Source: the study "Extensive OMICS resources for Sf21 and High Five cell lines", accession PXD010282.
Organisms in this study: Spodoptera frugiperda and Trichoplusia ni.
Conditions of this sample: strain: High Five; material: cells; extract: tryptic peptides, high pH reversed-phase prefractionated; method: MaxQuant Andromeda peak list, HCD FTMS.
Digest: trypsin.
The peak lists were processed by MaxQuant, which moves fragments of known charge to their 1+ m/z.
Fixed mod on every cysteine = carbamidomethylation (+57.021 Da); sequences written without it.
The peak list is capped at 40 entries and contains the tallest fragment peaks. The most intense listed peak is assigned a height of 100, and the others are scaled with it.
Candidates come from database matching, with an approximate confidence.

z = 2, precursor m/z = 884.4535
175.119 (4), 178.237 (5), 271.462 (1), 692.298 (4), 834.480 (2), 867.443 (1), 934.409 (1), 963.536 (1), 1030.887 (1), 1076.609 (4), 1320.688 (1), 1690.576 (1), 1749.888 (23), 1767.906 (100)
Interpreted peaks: y1 (175.119); b5 (692.298); y7 (834.480); b7 (934.409); y8 (963.536); y9 (1076.609); y11 (1320.688); parent (1767.906)
ID: QYREDIELFNLTAR
ID confidence: very likely
Theoretical neutral mass: 1766.8951 Da
Precursor error: -1.5 ppm
Intensity explained: 78%
Bond coverage: 5 of 13
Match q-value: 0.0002
Organism: Trichoplusia ni
Observed mass: 1766.892 Da